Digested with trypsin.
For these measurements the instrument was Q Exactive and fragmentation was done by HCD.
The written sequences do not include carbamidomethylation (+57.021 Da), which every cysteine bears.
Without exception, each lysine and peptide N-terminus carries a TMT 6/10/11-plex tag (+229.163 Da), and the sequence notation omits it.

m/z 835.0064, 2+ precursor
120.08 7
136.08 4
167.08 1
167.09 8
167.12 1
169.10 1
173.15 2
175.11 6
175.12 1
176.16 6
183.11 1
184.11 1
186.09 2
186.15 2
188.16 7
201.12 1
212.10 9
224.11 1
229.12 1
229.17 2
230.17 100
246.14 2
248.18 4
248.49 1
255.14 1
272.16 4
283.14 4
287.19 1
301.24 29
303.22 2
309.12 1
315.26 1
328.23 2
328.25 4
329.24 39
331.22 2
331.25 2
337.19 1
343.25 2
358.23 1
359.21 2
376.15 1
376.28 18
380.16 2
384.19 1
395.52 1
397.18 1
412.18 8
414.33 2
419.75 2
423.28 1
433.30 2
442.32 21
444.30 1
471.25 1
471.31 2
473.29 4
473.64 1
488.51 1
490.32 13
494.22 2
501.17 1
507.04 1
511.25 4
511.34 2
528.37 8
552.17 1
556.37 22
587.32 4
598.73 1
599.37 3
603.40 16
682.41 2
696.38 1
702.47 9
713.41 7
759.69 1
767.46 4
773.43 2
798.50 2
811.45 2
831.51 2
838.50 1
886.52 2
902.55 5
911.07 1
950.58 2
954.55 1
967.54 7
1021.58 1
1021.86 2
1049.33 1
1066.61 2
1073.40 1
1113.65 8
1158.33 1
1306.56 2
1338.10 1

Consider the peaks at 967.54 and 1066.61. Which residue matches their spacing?
With a residue mass of 99.07, valine (V) matches the gap of 99.07.

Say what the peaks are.
376.28 y_1, 490.32 y_2, 603.40 y_3, 702.47 y_4, 831.51 y_5, 902.55 y_6, 1113.65 y_8, 329.24 b_1, 442.32 b_2, 556.37 b_3, 767.46 b_5, 838.50 b_6, 967.54 b_7, 1066.61 b_8, 473.29 y_2-NH3, 301.24 a_1, 414.33 a_2, 528.37 a_3, 184.11 internal NP-CO, 186.09 internal NA, 201.12 internal EV-CO, 212.10 internal NP, 229.12 internal EV, 283.14 internal PNA, 397.18 internal NPNA, 412.18 internal PNAE, 511.25 internal PNAEV, 230.17 whole tag

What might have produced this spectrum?
#1 VLNPNAEVLNK, 99%

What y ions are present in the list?
y1, y2, y3, y4, y5, y6 and y8.

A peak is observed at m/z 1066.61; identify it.
The ion at m/z 1066.61 is b_8, corresponding to the first 8 residues (VLNPNAEV), charge 1+.

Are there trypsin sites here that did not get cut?
The peptide contains none.